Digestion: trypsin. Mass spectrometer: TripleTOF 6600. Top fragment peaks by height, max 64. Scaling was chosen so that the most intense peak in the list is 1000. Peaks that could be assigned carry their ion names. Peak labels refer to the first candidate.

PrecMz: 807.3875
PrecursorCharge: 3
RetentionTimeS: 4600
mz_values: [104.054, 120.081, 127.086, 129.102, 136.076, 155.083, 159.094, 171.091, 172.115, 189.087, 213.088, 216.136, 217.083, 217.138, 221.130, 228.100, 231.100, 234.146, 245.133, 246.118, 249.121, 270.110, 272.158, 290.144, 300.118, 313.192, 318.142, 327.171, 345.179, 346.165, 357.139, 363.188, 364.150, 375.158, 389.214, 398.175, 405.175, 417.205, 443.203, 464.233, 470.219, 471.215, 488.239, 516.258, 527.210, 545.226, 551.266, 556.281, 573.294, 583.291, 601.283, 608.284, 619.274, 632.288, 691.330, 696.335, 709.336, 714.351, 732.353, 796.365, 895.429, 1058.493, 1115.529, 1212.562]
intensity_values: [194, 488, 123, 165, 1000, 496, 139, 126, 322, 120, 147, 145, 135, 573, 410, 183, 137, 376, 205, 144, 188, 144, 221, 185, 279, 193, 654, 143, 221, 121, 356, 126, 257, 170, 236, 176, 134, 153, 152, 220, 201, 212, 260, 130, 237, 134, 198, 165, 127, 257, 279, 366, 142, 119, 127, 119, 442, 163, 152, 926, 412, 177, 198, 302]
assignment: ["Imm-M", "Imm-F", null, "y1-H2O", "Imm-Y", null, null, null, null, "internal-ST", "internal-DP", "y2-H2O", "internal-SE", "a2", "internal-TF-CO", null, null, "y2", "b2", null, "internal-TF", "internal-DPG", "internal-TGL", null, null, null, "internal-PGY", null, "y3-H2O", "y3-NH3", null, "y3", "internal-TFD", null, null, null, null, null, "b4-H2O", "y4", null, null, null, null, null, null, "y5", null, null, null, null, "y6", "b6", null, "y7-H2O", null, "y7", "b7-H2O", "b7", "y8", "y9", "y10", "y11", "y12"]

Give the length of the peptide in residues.
23 amino acid residues.

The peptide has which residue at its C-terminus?
K, that is, lysine.

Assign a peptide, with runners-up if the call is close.
MLSETGLITFDPGYVSTGSTESK (confident, 99%)

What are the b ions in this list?
b2, b6 and b7.

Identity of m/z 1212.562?
The identity of the m/z 1212.562 peak is y12: the last 12 residues (PGYVSTGSTESK), charge 1+.

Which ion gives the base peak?
The peak at m/z 136.076 comes from Imm-Y, that is, the immonium ion of tyrosine.